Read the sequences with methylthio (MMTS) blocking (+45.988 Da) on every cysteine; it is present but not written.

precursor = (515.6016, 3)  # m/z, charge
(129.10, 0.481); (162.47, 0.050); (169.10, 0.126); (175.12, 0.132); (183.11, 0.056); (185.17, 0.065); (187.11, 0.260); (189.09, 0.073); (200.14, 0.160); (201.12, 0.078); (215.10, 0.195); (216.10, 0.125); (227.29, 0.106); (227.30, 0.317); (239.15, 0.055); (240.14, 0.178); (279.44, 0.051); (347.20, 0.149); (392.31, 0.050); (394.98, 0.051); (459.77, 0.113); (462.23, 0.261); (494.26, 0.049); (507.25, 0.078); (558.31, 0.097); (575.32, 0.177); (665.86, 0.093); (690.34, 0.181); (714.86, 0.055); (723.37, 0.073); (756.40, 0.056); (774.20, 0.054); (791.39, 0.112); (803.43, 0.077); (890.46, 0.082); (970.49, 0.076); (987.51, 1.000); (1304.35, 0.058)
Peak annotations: y1 (175.12) | y3 (347.20) | y4 (462.23) | y5 (575.32) | y6 (690.34) | y7 (791.39) | y8 (890.46) | y9 (987.51) | y9^2 (494.26) | y10^2 (558.31) | y12^2 (665.86) | y13^2 (723.37) | b2 (215.10) | b9 (970.49) | a2 (187.11) | VT-H2O internal (183.11) | VT internal (201.12) | SQ internal (216.10)
Top candidate: VDSQKPVTDIDATR
Confidence: 99%
Precursor error: -0.8 ppm
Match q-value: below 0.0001
Order not shown by the fragments: S3-Q4, A12-T13

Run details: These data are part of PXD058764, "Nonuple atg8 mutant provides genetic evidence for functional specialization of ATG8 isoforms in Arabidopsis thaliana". The origin of the sample is Arabidopsis thaliana. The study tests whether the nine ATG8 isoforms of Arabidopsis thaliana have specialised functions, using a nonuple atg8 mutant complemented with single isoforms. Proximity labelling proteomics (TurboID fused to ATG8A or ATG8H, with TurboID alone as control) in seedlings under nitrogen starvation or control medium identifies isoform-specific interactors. Experimental condition: strain: Col-0; material: seedlings, 7-day-old; extract: streptavidin pull-down of biotinylated proteins, on-bead trypsin digest. Enzymatic digestion was performed using trypsin. MS2 spectra: HCD, acquired on Orbitrap Exploris 480.